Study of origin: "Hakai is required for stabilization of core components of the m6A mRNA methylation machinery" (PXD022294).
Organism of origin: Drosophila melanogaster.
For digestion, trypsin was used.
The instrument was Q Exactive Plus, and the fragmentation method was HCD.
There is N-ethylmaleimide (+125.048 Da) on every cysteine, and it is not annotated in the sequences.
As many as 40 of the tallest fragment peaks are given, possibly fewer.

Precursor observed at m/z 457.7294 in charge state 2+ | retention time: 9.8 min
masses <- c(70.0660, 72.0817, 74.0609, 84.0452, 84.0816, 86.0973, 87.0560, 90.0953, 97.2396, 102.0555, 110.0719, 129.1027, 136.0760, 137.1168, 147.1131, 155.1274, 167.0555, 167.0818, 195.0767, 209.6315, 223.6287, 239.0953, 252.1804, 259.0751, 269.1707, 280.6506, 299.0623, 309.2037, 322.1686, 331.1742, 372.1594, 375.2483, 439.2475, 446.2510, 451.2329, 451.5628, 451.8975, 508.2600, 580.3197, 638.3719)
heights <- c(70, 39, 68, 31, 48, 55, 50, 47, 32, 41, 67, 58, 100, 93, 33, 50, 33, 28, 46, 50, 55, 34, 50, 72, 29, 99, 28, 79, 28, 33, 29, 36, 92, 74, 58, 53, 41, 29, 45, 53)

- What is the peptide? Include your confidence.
  1. EM(+15.99)LQQNK(+8.01) - 99%

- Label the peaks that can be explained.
  137.1168 [y1-H2O]; 259.0751 [b2-H2O]; 86.0973 [immonium L/I]; 638.3719 [y5]; 87.0560 [immonium N]; 155.1274 [y1]; 102.0555 [a1]; 84.0452 [immonium E-H2O]; 269.1707 [y2]; 508.2600 [y4-NH3]; 372.1594 [b3-H2O]

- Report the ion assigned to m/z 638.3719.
  Peak at m/z 638.3719, assigned y5: the last 5 residues (LQQNK), charge 1+.